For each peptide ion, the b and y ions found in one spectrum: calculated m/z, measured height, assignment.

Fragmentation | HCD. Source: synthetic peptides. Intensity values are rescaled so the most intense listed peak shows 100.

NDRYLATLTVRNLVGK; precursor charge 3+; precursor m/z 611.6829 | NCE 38
147.113	100	y1
204.134	37	y2
652.359	16	b11 2+
662.326	9	b5
709.381	24	b12 2+
733.363	14	b6
765.923	24	b13 2+
815.457	16	b14 2+
834.410	9	b7
843.968	9	b15 2+
886.547	9	y8
947.495	8	b8
999.631	10	y9

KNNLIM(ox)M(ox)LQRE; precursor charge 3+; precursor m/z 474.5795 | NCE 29
148.060	19	y1
216.614	1	y3 2+
235.640	1	b4 2+
243.145	7	b2
273.156	3	y4 2+
292.182	15	b5 2+
304.162	28	y2
346.673	10	y5 2+
357.188	30	b3
365.699	48	b6 2+
420.191	47	y6 2+
432.220	100	y3
439.217	11	b7 2+
470.272	92	b4
476.733	9	y7 2+
533.275	1	y8 2+
545.304	72	y4
583.356	66	b5
637.839	3	b10 2+
692.340	57	y5
730.392	16	b6
839.375	32	y6
877.427	8	b7
952.459	1	y7

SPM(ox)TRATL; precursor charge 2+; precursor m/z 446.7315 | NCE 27
132.102	6	y1
185.092	10	b2
233.150	5	y2
295.142	1	b5 2+
304.187	1	y3
330.660	3	b6 2+
332.127	1	b3
354.689	6	y6 2+
381.184	16	b7 2+
403.215	100	y7 2+
433.175	1	b4
460.288	4	y4
561.336	17	y5
589.276	2	b5
660.313	5	b6
708.371	25	y6
761.361	5	b7
805.424	3	y7

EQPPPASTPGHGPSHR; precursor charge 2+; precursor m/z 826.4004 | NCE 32
258.108	11	b2
553.284	4	y5
600.797	16	y12 2+
649.323	83	y13 2+
697.850	100	y14 2+
844.417	17	y8
945.465	5	y9
1032.497	4	y10
1200.587	24	y12
1297.640	22	y13
1394.692	10	y14

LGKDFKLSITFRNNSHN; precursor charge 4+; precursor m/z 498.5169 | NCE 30
133.061	39	y1
171.113	5	b2
270.120	9	y2
299.208	5	b3
345.203	8	b6 2+
357.152	4	y3
401.745	15	b7 2+
414.235	52	b4
434.890	3	y11 3+
477.588	7	y12 3+
495.231	32	y8 2+
526.611	27	y13 3+
551.773	17	y9 2+
561.303	13	b5
564.953	10	y14 3+
595.289	81	y10 2+
607.652	11	y15 3+
626.659	100	y16 3+
651.831	60	y11 2+
689.398	17	b6
715.879	5	y12 2+
789.413	5	y13 2+
846.926	5	y14 2+
989.455	5	y8

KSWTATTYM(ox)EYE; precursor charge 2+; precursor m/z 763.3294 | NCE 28
148.060	48	y1
216.134	5	b2
311.124	95	y2
402.214	10	b3
470.232	6	b8 2+
503.261	15	b4
543.750	30	b9 2+
574.298	32	b5
587.202	18	y4
608.271	27	b10 2+
675.346	27	b6
750.265	8	y5
776.394	24	b7
851.313	4	y6
939.457	46	b8
952.360	4	y7
1086.492	32	b9
1215.535	100	b10
1378.598	7	b11

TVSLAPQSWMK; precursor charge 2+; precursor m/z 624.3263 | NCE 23
147.113	5	y1
201.123	54	b2
278.153	2	y2
288.155	12	b3
388.692	3	y6 2+
401.239	7	b4
424.210	4	y7 2+
472.277	11	b5
524.268	14	y9 2+
776.376	82	y6
847.413	36	y7
960.497	12	y8
1047.529	100	y9

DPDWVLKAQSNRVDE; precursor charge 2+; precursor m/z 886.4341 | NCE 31
148.060	1	y1
213.087	14	b2
263.087	2	y2
328.114	52	b3
362.156	1	y3
514.193	44	b4
518.257	3	y4
523.765	5	y9 2+
580.307	7	y10 2+
613.262	43	b5
629.841	5	y11 2+
632.300	5	y5
705.860	4	b12 2+
719.332	17	y6
722.881	30	y12 2+
726.346	15	b6
755.394	14	b13 2+
780.394	11	y13 2+
812.908	9	b14 2+
828.921	100	y14 2+
847.390	25	y7
854.441	2	b7
918.428	69	y8
925.478	5	b8
1046.522	41	y9
1053.536	2	b9
1140.568	1	b10
1159.607	51	y10
1258.675	19	y11
1444.754	3	y12
1559.781	1	y13

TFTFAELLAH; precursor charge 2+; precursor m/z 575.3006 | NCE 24
156.077	14	y1
227.114	14	y2
249.123	100	b2
327.184	1	y6 2+
340.198	11	y3
350.171	27	b3
400.719	3	y7 2+
451.243	21	y8 2+
453.282	10	y4
497.239	2	b4
524.777	5	y9 2+
568.277	3	b5
582.325	18	y5
653.362	40	y6
697.319	2	b6
800.430	34	y7
810.403	1	b7
901.478	85	y8
923.487	1	b8
994.524	1	b9
1048.546	1	y9

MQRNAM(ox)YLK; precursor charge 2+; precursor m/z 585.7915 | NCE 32
147.113	100	y1
260.106	6	b2
260.197	47	y2
301.147	5	b5 2+
374.665	41	b6 2+
416.207	9	b3
423.260	16	y3
456.197	25	b7 2+
512.739	3	b8 2+
570.296	4	y4
601.287	12	b5
641.333	4	y5
748.323	51	b6
911.386	55	b7
1024.470	40	b8